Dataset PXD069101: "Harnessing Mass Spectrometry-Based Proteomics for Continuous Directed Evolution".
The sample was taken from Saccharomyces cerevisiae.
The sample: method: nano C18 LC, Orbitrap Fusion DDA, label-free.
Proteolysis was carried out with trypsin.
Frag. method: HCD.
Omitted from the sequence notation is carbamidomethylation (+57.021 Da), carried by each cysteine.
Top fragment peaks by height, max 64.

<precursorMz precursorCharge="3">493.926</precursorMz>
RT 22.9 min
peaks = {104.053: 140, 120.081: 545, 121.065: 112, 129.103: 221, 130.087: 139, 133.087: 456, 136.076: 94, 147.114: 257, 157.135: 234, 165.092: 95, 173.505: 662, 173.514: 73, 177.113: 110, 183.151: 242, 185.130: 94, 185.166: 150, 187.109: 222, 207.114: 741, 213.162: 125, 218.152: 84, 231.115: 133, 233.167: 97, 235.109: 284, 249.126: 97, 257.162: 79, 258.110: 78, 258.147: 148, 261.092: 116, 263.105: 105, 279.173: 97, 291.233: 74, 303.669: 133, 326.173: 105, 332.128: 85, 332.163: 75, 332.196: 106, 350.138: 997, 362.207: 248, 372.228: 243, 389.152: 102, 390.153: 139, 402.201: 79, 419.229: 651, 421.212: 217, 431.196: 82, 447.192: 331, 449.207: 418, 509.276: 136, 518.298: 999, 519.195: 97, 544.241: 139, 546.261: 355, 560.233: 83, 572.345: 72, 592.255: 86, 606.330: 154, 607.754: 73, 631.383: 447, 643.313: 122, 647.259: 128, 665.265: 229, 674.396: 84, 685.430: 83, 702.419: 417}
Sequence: EFMEAGIAIVSNAK
Posterior probability: 99%
Lower-ranked matches: none
Formula: C65H106N16O21S
Calculated monoisotopic mass: 1478.7439 Da
Bonds covered: 8 of 13
Observed mass: 1478.756 Da
Order not shown by the fragments: E1-G6
Fragment matches: y5 (518.298) | y4 (419.229) | immonium F (120.081) | y6 (631.383) | y7 (702.419) | y1 (147.114) | b6 (665.265) | y1-H2O (129.103) | immonium M (104.053) | b3-H2O (390.153) | y1-NH3 (130.087) | b6-H2O (647.259) | y3 (332.196) | internal-MEAG (389.152) | a2 (249.126) | b4-H2O (519.195) | internal-MEA (332.128) | y2 (218.152) | y4-NH3 (402.201) | internal-EAG (258.110)